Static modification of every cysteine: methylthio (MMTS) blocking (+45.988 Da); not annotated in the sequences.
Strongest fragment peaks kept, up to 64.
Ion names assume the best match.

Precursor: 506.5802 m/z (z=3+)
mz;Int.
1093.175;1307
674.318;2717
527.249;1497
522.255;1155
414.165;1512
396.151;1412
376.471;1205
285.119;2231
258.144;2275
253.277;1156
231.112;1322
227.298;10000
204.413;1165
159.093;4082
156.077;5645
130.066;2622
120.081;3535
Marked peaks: [(156.08, "y1 +H"), (285.12, "y2 +E"), (414.17, "y3 +E"), (527.25, "y4 +L"), (674.32, "y5 +F"), (258.14, "b3 +SGL"), (396.15, "y3-18"), (120.08, "imm. F"), (159.09, "imm. W")]
Best hit: SGLLASWEFLEEH (99%)
Mods: none | Elemental formula: C70H100N16O22 | Calculated monoisotopic mass: 1516.7198 Da | Mass error: -0.7 ppm | Cleavages seen: 6 of 12 | Organism: Arabidopsis thaliana | Order not fixed by the main ion series: S1-L3, L4-E8

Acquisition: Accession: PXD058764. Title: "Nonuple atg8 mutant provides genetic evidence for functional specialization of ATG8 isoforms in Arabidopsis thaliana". Taxon: Arabidopsis thaliana. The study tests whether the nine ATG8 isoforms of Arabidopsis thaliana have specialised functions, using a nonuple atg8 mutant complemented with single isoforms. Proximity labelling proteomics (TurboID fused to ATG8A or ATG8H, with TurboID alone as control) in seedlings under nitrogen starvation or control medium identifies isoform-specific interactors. The sample: strain: Col-0; material: seedlings, 7-day-old; extract: streptavidin pull-down of biotinylated proteins, on-bead trypsin digest. Proteins were subjected to digestion with trypsin. Instrument used: Orbitrap Exploris 480. Fragmentation used: HCD.